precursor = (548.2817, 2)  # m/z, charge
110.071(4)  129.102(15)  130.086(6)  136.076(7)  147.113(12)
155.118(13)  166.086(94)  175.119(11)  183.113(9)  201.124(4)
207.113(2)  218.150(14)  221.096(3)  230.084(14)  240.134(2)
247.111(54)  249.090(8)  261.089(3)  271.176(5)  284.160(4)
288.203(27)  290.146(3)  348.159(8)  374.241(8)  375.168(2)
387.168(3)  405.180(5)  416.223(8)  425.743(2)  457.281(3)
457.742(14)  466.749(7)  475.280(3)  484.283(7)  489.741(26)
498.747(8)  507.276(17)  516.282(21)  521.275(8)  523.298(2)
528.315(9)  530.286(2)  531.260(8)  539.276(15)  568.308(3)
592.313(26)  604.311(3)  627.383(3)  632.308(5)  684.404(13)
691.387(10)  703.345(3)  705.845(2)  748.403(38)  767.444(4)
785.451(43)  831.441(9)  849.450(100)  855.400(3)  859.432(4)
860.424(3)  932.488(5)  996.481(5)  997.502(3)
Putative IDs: {"VM[+15.9949]TGVAM[+15.9949]GVAK": 0.99}
Calculated monoisotopic mass: 1094.5464 Da
Mass error: +2.2 ppm
Bond coverage: 9 of 10
Identified fragments: 129.10 is y1-H2O, 130.09 is y1-NH3, 147.11 is y1, 183.11 is b2-CH4SO, 201.12 is y2-NH3, 218.15 is y2, 221.10 is M[+15.9949]T-CO internal, 247.11 is b2, 249.09 is M[+15.9949]T internal, 284.16 is b3-CH4SO, 348.16 is b3, 374.24 is y4, 375.17 is GVAM[+15.9949] internal, 387.17 is b4-H2O, 405.18 is b4, 416.22 is y9-H2O++, 466.75 is y10-CH4SO++, 489.74 is y10-H2O++, 498.75 is y10++, 516.28 is p-CH4SO++, 521.28 is y5, 528.32 is y6-CH4SO, 539.28 is p-H2O++, 592.31 is y6, 627.38 is y7-CH4SO, 684.40 is y8-CH4SO, 691.39 is y7, 748.40 is y8, 785.45 is y9-CH4SO, 831.44 is y9-H2O, 849.45 is y9, 932.49 is y10-CH4SO, 996.48 is y10

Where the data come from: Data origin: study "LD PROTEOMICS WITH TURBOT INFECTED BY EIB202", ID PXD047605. organism=Scophthalmus maximus. Sample details: material: liver lipid droplets; time: 48 hours post-injection; treatment: PBS injection (control). Digestion enzyme: trypsin. Tandem mass spectra were obtained on Q Exactive HF by means of HCD fragmentation.